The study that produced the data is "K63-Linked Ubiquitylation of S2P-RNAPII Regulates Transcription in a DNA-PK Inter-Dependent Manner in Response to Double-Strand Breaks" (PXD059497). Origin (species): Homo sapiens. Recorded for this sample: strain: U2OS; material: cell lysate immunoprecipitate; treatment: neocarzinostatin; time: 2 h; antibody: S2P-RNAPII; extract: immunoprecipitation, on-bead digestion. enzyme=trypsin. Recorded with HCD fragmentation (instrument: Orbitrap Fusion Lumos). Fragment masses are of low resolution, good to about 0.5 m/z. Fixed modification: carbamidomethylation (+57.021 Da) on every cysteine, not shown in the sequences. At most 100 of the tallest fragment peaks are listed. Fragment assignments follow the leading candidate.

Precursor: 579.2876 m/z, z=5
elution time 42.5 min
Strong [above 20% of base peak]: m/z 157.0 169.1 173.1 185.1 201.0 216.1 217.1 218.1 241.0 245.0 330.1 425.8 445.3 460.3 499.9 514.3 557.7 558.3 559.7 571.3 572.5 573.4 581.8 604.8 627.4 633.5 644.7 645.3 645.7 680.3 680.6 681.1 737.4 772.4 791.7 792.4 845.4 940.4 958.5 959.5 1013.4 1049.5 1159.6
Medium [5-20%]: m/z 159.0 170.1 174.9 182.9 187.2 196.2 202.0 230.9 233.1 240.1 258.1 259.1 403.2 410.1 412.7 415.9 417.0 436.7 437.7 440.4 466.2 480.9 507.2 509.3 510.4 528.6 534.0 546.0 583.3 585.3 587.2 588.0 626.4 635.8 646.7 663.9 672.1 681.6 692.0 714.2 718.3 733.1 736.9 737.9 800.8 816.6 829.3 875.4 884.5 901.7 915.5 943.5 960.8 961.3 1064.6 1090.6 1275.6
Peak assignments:
y2 +AK	218.1
y4 +NL	445.3
y5 +K	573.4
y7 +KA	772.4
y10 +EEE	1159.6
y12(2+) +AE	680.3
y13(2+) +L	736.9
b5	645.3
b8 +IAE	958.5
b9(2+) +C	559.7
y6-H2O	626.4
a2	217.1
y6-NH3 or b5-H2O	627.4
b8 iso1	959.5
Suggested sequence: LMEDRIAECSSQLAEEEEKAKNLAK
Match confidence: 0.99
PTMs: only the fixed ones
Elemental formula: C119H202N34O45S2
Matched intensity: 22%
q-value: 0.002
Organism: Homo sapiens
Neutral mass: 2891.402 Da
Stretches of unproven order: L1-R5, I6-E8, S10-Q12, A14-E15, K19-A20, N22-L23, A24-K25